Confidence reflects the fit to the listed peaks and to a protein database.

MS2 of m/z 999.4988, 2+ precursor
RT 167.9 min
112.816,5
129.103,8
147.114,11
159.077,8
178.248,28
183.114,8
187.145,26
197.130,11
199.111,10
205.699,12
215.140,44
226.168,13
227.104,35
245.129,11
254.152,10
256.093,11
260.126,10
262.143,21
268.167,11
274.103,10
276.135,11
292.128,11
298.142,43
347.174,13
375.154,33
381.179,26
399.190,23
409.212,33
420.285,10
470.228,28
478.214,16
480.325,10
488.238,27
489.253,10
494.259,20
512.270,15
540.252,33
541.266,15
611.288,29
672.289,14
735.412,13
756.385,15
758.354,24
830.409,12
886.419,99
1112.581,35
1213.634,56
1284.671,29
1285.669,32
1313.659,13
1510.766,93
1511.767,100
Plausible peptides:
#1 LTGTDPEATIIGAFAMFDK (99%)
Monoisotopic mass: 1996.9816 Da
Error: +0.7 ppm
Bond coverage: 12 of 18
Organism: Caenorhabditis elegans
Residues the ladder does not order: L1-T2, G3-D5, P6-E7, G12-A13
Matched peaks: 129.10 = y1-H2O+ | 147.11 = y1+ | 159.08 = internal TG | 187.15 = a2+ | 197.13 = b2-H2O+ | 215.14 = b2+ | 227.10 = internal PE | 254.15 = b3-H2O+ | 256.09 = internal GTD-H2O | 260.13 = internal TGT | 262.14 = y2+ | 274.10 = internal GTD | 276.14 = internal GAF | 298.14 = internal PEA | 347.17 = internal GAFA | 375.15 = internal TGTD | 399.19 = internal PEAT | 409.21 = y3+ | 470.23 = b5-H2O+ | 488.24 = b5+ | 512.27 = internal PEATI | 540.25 = y4+ | 611.29 = y5+ | 758.35 = y6+ | 886.42 = b9+ | 1112.58 = b11+ | 1213.63 = y11+ | 1284.67 = y12+ | 1285.67 = y12+ iso1 | 1510.77 = y14+ | 1511.77 = y14+ iso1

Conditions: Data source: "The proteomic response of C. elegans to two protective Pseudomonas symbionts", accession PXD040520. Origin (species): Caenorhabditis elegans. Sample details: material: whole body; genotype: wild type; treatment: Pseudomonas lurida MYb11; time: 12 h post L4 (young adult); medium: peptone-free medium plates. Cleaved with trypsin. Instrument: Orbitrap Fusion Lumos; fragmentation: HCD.